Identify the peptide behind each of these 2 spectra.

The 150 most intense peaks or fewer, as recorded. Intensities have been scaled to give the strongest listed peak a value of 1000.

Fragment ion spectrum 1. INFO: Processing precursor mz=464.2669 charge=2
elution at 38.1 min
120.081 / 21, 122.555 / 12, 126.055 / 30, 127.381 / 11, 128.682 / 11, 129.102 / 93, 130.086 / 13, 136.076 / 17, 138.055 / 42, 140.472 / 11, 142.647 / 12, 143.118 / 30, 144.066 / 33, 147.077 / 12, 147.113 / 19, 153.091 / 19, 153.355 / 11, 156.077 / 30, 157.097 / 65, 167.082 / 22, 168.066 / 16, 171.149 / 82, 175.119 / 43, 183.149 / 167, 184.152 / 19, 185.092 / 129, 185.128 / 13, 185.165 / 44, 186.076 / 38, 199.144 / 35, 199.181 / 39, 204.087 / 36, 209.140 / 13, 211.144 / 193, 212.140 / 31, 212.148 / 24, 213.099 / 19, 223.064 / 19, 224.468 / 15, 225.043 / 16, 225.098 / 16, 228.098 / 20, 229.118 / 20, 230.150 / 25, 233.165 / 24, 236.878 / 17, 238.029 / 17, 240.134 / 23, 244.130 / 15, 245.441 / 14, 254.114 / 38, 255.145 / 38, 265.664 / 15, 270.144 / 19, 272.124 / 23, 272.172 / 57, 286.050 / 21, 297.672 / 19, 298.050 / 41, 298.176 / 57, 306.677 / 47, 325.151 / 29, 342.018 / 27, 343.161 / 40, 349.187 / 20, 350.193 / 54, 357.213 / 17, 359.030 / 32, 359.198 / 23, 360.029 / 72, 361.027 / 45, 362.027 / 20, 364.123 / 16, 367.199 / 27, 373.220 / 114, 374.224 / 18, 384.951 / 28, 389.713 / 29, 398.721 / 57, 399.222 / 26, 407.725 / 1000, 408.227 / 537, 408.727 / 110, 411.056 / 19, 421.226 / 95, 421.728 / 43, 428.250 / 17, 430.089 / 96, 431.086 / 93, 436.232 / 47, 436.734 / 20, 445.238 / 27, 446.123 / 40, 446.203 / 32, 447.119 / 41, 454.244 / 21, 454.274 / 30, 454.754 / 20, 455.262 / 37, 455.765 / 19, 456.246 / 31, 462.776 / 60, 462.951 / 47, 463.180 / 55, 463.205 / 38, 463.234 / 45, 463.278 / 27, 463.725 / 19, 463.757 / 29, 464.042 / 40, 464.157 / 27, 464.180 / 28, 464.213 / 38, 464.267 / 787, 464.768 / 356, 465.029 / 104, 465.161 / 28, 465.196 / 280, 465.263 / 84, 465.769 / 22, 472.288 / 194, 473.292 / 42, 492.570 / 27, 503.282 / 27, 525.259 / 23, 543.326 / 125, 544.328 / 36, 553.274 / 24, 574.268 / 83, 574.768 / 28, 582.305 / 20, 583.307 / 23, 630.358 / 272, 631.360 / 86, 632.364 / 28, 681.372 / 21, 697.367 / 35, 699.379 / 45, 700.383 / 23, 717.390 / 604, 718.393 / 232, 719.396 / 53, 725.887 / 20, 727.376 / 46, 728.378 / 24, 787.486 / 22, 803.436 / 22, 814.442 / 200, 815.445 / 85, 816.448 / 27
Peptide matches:
1. LPSSAVTPR | 0.99
From protein: Agrin (AGRN, O00468); Stretches of unproven order: none
Matched peaks: 407.725 (y8(2+)); 464.267 (prec(2+)); 717.390 (y7); 408.227 (y8(2+) iso1); 464.768 (prec(2+) iso1); 630.358 (y6); 718.393 (y7 iso1); 814.442 (y8); 472.288 (y4); 211.144 (b2); 183.149 (a2); 185.092 (int. PS); 543.326 (y5); 373.220 (y3); 408.727 (y8(2+) iso2); 631.360 (y6 iso1); 815.445 (y8 iso1); 157.097 (int. PS-28); 398.721 (y8-18(2+)); 298.176 (b3); 272.172 (y2); 350.193 (y7-18(2+)); 719.396 (y7 iso2); 306.677 (y6-18(2+)); 699.379 (y7-18); 175.119 (y1); 473.292 (y4 iso1); 343.161 (int. PSSA); 255.145 (y2-17); 254.114 (int. PSS-18); 455.262 (prec-18(2+)); 544.328 (y5 iso1); 456.246 (b5); 454.274 (y4-18); 632.364 (y6 iso2); 367.199 (b4-18); 816.448 (y8 iso2); 399.222 (y8-18(2+) iso1); 212.148 (b2 iso1); 700.383 (y7-18 iso1); 359.198 (y7(2+)); 272.124 (int. PSS); 167.082 (int. PS-18); 455.765 (prec-18(2+) iso1); 184.152 (a2 iso1); 374.224 (y3 iso1); 428.250 (a5)

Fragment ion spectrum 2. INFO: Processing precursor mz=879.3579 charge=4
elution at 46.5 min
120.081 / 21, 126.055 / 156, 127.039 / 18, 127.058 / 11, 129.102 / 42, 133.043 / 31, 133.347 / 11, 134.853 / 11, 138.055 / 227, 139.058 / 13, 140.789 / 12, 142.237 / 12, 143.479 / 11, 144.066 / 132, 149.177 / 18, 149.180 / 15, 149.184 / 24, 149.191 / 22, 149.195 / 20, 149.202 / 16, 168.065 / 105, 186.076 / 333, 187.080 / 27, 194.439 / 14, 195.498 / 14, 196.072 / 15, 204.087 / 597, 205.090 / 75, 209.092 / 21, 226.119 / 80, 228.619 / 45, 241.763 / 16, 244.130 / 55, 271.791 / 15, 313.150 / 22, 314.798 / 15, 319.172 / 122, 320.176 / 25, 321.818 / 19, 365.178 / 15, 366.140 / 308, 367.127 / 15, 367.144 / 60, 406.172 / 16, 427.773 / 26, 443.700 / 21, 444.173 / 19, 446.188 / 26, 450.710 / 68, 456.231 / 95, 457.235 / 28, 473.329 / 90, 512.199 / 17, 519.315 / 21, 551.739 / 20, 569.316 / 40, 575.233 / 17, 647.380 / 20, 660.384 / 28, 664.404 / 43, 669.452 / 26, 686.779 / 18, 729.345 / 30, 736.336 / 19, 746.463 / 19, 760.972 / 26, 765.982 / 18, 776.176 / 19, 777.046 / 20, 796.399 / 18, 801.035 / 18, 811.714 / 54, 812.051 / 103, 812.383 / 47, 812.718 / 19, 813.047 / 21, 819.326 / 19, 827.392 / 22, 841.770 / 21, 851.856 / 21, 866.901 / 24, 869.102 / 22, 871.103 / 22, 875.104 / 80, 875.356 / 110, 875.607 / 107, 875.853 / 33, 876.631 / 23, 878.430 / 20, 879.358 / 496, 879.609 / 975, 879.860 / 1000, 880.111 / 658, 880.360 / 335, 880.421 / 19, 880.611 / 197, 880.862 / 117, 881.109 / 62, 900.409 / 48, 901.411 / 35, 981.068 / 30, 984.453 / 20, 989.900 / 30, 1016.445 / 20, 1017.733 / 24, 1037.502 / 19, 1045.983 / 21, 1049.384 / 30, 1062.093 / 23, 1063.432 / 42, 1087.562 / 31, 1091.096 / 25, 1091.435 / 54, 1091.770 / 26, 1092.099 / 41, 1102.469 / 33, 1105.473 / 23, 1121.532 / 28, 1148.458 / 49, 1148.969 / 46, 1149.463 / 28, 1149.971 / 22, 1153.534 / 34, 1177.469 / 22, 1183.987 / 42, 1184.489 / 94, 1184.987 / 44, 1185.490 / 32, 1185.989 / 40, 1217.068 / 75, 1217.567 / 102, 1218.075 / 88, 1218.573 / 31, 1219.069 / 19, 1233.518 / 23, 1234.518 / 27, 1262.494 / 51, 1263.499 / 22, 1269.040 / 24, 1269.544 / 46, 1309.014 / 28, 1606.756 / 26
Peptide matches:
1. DKSDEENC[+57.0215]AVATC[+57.0215]RPDEFQC[+57.0215]SDGNC[+57.0215]IHGSR | 0.99
From protein: Low-density lipoprotein receptor (LDLR, P01130); Stretches of unproven order: D1-K2, E6-C8, T12-Q19, S21-D22, G23-N24, G28-R30
Matched peaks: 879.860 (prec(4+) iso2); 879.609 (prec(4+) iso1); 880.111 (prec(4+) iso3); 879.358 (prec(4+)); 319.172 (y3); 875.356 (prec-17(4+) iso1); 875.607 (prec-17(4+) iso2); 456.231 (y4); 1184.489 (y20(2+) iso1); 226.119 (b2-18); 875.104 (prec-17(4+)); 450.710 (y8(2+)); 244.130 (b2); 1091.435 (y28(3+) iso1); 1262.494 (y11); 1148.458 (b10); 900.409 (y8); 1269.544 (y22(2+) iso1); 228.619 (y4(2+)); 1184.987 (y20(2+) iso2); 1183.987 (y20(2+)); 1092.099 (y28(3+) iso3); 569.316 (y5); 901.411 (y8 iso1); 875.853 (prec-17(4+) iso3); 1102.469 (y10); 1185.490 (y20(2+) iso3); 133.043 (imm. C(cam)); 729.345 (y6); 1049.384 (b9); 1149.463 (b10 iso1); 457.235 (y4 iso1); 446.188 (b4); 1091.770 (y28(3+) iso2); 320.176 (y3 iso1); 1091.096 (y28(3+)); 1269.040 (y22(2+)); 1062.093 (y27(3+)); 1233.518 (y21(2+)); 313.150 (b3-18); 1263.499 (y11 iso1); 120.081 (imm. F); 551.739 (y10(2+)); 765.982 (y19(3+)); 686.779 (y12-18(2+)); 575.233 (b5); 365.178 (y6(2+))

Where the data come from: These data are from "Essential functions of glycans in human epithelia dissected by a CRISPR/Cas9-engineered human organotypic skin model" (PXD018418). Sample source (organism): Homo sapiens. Human N/TERT-1 keratinocytes, used to build CRISPR/Cas9-engineered organotypic skin tissues, were profiled for O-GalNAc glycoproteome. Digests were desialylated, enriched by Jacalin lectin weak affinity chromatography and fractionated at high pH before ETD/HCD analysis. Recorded for this sample: run type: fraction series; strain: N/TERT-1 keratinocytes; material: cells; medium: Keratinocyte Serum-free Medium; extract: Jacalin LWAC O-GalNAc glycopeptide enrichment after neuraminidase; fraction: high pH fraction 3. Protein cleavage by trypsin. The measurements were made on Orbitrap Fusion Lumos.